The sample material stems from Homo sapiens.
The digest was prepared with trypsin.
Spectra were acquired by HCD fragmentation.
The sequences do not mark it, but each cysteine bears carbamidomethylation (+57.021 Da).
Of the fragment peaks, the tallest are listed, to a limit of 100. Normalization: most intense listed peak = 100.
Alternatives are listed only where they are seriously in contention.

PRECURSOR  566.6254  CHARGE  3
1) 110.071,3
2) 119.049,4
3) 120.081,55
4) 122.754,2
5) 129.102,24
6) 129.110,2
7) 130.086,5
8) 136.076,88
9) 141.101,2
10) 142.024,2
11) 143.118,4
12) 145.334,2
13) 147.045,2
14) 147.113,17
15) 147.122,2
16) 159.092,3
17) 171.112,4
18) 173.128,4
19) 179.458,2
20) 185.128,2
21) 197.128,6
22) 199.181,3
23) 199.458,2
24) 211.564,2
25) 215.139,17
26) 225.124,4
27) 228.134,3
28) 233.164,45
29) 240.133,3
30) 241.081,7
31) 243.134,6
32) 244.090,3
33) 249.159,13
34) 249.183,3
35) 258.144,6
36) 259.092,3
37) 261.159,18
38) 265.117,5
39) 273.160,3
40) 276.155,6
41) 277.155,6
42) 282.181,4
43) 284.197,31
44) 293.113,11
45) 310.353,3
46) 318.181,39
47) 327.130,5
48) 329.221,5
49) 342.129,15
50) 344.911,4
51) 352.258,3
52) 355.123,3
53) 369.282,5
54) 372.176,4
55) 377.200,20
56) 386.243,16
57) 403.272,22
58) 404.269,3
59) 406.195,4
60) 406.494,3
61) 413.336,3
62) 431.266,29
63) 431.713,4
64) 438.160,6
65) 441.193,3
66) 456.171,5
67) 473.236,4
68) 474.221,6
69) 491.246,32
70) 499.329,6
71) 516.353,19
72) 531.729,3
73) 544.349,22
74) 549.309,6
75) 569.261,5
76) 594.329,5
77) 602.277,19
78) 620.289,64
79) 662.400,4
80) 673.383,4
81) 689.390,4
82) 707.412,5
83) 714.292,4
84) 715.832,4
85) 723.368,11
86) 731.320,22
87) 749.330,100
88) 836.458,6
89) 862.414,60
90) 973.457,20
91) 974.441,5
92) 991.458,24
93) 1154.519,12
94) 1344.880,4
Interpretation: FLGLLYELEENTEK
Estimated probability: 99%
Modifications: none
Molecular formula: C78H120N16O26
Precursor error: -0.9 ppm
Intensity explained: 80%
Order not shown by the fragments: F1-L2
Interpreted peaks:
m/z 147.113: y_1+
m/z 276.155: y_2+
m/z 377.200: y_3+
m/z 491.246: y_4+
m/z 620.289: y_5+
m/z 749.330: y_6+
m/z 862.414: y_7+
m/z 431.713: y_7++
m/z 991.458: y_8+
m/z 1154.519: y_9+
m/z 261.159: b_2+
m/z 318.181: b_3+
m/z 431.266: b_4+
m/z 544.349: b_5+
m/z 707.412: b_6+
m/z 836.458: b_7+
m/z 129.102: y_1-H2O+
m/z 130.086: y_1-NH3+
m/z 258.144: y_2-H2O+
m/z 473.236: y_4-H2O+
m/z 474.221: y_4-NH3+
m/z 602.277: y_5-H2O+
m/z 731.320: y_6-H2O+
m/z 233.164: a_2+
m/z 403.272: a_4+
m/z 516.353: a_5+
m/z 143.118: LG-CO internal
m/z 171.112: LG internal
m/z 215.139: EL-CO internal
m/z 225.124: EL-H2O internal
m/z 241.081: EE-H2O internal
m/z 243.134: EL internal
m/z 244.090: EN internal
m/z 249.159: LY-CO internal
m/z 259.092: EE internal
m/z 265.117: YE-CO internal
m/z 277.155: LY internal
m/z 284.197: LGL internal
m/z 293.113: YE internal
m/z 372.176: ELE internal
m/z 406.195: LYE internal
m/z 120.081: imm. F
m/z 136.076: imm. Y